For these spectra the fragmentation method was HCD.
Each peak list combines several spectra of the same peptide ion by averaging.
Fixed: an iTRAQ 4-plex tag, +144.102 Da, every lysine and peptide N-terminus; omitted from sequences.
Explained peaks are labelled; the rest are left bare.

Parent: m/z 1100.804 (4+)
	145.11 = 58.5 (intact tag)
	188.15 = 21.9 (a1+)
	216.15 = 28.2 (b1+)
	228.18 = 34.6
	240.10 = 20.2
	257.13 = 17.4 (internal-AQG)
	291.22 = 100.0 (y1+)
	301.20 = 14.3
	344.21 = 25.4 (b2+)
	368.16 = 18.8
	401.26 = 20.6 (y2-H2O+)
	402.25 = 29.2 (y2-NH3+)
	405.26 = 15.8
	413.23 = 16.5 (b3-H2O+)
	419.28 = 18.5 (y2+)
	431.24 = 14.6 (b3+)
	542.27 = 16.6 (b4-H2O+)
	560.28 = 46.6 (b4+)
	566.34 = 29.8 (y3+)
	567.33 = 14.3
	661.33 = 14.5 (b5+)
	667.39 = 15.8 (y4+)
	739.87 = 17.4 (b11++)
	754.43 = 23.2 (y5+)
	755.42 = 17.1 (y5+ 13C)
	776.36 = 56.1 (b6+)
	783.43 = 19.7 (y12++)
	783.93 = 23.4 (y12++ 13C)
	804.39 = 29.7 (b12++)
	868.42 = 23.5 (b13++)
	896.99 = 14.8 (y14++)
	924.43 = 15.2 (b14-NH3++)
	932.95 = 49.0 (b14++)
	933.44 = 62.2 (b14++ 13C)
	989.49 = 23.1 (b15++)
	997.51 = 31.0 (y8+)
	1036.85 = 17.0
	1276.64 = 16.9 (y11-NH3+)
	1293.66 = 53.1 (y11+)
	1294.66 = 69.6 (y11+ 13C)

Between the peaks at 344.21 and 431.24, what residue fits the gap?
Observed difference: 87.03. Matching residue: serine (S). Residue mass: 87.03.

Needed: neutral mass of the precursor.
4399.187 Da. Working: subtract the proton mass 1.00728 from the m/z, then multiply by 4.

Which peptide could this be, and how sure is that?
AQSETDTQSKNEQEISTQGQEVQKPAQGGESTFQK
Confidence: 0.99

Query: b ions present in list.
b1, b2, b3, b4, b5, b6, b11, b12, b13, b14 and b15.